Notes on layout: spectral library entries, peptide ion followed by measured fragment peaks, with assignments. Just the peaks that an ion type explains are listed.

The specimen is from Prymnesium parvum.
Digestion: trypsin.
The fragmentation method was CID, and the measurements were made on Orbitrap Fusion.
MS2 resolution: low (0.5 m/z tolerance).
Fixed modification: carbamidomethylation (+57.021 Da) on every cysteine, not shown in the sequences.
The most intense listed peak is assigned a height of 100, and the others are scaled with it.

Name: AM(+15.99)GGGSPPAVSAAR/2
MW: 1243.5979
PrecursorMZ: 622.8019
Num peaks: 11
246.20 81 y2
333.17 12 b4
404.16 30 y4
459.21 23 b6-18
477.18 70 b6
574.25 16 b7 or y6
613.73 100 p-18(2+)
768.44 91 y8
841.37 13 b10
912.57 15 y10
1026.58 32 y12
Probability: 0.99

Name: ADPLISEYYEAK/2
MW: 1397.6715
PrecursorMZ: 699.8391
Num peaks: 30
218.17 3 y2
284.18 3 b3
347.15 5 y3
369.25 4 a4
397.22 17 b4
398.14 2 b4 13C
482.28 4 a5
510.28 64 y4 or b5
597.34 8 b6
598.28 2 b6 13C
606.81 100 y10(2+)
673.32 7 y5
674.18 4 y5 13C
690.82 7 p-18(2+)
726.36 4 b7
727.51 2 b7 13C
802.37 9 y6
803.43 3 y6 13C
889.41 70 y7
890.38 24 y7 13C
1002.48 17 y8
1003.45 8 y8 13C
1052.53 6 b9
1053.44 3 b9 13C
1115.63 3 y9
1116.60 1 y9 13C
1181.62 3 b10
1182.55 2 b10 13C
1212.61 3 y10
1252.68 3 b11
Probability: 0.99